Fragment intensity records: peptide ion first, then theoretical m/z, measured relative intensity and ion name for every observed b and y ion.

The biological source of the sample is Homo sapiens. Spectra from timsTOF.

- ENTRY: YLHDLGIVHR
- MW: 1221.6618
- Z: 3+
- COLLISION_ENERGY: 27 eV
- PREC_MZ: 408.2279
312.178[100%] "y2"
411.246[76%] "y3"
414.214[49%] "b3"
473.764[55%] "y8^2+"
529.241[49%] "b4"
581.352[64%] "y5"
642.325[89%] "b5"
694.436[41%] "y6"
809.463[41%] "y7"

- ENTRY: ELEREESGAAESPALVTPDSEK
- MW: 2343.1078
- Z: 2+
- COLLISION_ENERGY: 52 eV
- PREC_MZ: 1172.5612
363.187[66%] "y3"
575.267[70%] "y5"
657.320[27%] "b5"
676.315[75%] "y6"
775.383[100%] "y7"
1056.557[13%] "y10"
1343.669[48%] "y13"

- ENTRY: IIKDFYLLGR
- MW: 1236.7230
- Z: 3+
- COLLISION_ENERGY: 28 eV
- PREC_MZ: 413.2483
345.224[84%] "y3"
458.309[73%] "y4"
470.297[69%] "b4"
621.372[21%] "y5"
768.440[57%] "y6"
883.467[100%] "y7"

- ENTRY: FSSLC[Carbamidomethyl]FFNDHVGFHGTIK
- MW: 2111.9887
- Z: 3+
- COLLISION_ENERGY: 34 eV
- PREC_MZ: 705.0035
322.140[58%] "b3"
361.245[49%] "y3"
380.211[42%] "y7^2+"
418.266[30%] "y4"
435.224[33%] "b4"
498.275[43%] "y9^2+"
555.325[27%] "y5"
555.788[73%] "y10^2+"
612.810[45%] "y11^2+"
686.344[76%] "y12^2+"
706.309[20%] "b12^2+"
759.415[37%] "y7"
759.878[49%] "y13^2+"
839.893[100%] "y14^2+"
858.483[48%] "y8"
896.435[46%] "y15^2+"
939.951[54%] "y16^2+"
983.467[56%] "y17^2+"
983.949[58%] "b17^2+"
1110.569[31%] "y10"
1224.612[14%] "y11"
1371.680[7%] "y12"

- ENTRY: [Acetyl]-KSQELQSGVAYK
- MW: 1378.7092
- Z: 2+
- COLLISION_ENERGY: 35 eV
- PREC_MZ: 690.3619
310.176[60%] "y2"
381.213[65%] "y3"
386.203[82%] "b3"
480.282[100%] "y4"
515.246[35%] "b4"
900.442[64%] "b8"
994.520[7%] "y9"
999.511[45%] "b9"
1070.548[30%] "b10"

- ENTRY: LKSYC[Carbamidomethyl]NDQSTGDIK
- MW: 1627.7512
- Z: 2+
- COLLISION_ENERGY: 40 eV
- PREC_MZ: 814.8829
242.186[35%] "b2"
329.218[34%] "b3"
375.224[100%] "y3"
432.245[68%] "y4"
533.293[41%] "y5"
620.325[55%] "y6"
652.312[74%] "b5"
748.384[25%] "y7"
766.355[21%] "b6"
863.411[27%] "y8"
881.382[29%] "b7"
977.453[45%] "y9"
1009.441[42%] "b8"
1137.484[12%] "y10"
1300.547[25%] "y11"
1369.569[15%] "b12"
1387.579[23%] "y12"

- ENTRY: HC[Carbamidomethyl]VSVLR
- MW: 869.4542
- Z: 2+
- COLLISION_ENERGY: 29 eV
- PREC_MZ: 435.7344
175.119[34%] "y1"
298.097[35%] "b2"
397.165[21%] "b3"
474.303[29%] "y4"
484.197[17%] "b4"
573.372[100%] "y5"
696.350[37%] "b6"
733.403[72%] "y6"

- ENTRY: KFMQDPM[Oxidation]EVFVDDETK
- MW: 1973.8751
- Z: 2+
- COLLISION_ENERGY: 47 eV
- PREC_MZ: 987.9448
377.203[61%] "y3"
407.211[56%] "b3"
535.270[60%] "b4"
607.257[67%] "y5"
650.297[39%] "b5"
706.325[82%] "y6"
747.349[90%] "b6"
853.394[66%] "y7"
1081.505[69%] "y9"
1122.496[46%] "b9"
1325.593[61%] "y11"
1440.620[100%] "y12"

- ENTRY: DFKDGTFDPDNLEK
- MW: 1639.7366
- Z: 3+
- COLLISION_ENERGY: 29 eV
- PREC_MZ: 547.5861
358.185[52%] "y6^2+"
389.239[16%] "y3"
391.198[20%] "b3"
415.698[62%] "y7^2+"
463.698[43%] "b8^2+"
489.232[36%] "y8^2+"
503.282[48%] "y4"
506.225[50%] "b4"
563.246[38%] "b5"
568.267[43%] "y10^2+"
618.309[44%] "y5"
664.294[100%] "b6"
715.362[21%] "y6"
763.362[50%] "y13^2+"
811.362[52%] "b7"
830.389[60%] "y7"
926.389[40%] "b8"
977.457[30%] "y8"

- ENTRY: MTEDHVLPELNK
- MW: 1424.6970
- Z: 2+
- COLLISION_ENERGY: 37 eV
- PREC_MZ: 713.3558
261.156[100%] "y2"
374.240[55%] "y3"
600.335[97%] "y5"
614.224[64%] "b5"
713.292[51%] "b6"
713.419[48%] "y6"
826.376[30%] "b7"
1052.472[43%] "b9"

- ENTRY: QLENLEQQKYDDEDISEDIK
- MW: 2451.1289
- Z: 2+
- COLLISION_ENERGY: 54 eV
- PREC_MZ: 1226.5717
260.197[75%] "y2"
598.320[100%] "b5"
704.383[43%] "y6"
1111.574[24%] "b9"
1633.734[39%] "b13"

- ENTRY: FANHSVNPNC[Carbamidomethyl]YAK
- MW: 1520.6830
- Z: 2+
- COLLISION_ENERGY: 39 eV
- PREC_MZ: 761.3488
655.287[100%] "y5"
656.315[71%] "b6"
752.340[97%] "y6"
770.358[9%] "b7"
867.411[12%] "b8"
965.451[58%] "y8"
1052.483[62%] "y9"
1141.484[95%] "b10"

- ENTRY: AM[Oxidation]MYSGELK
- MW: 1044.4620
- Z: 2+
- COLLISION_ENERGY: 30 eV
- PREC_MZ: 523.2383
260.197[30%] "y2"
350.120[13%] "b3"
389.239[100%] "y3"
446.261[30%] "y4"
533.293[92%] "y5"
696.356[74%] "y6"
786.280[52%] "b7"
827.397[96%] "y7"
974.432[62%] "y8"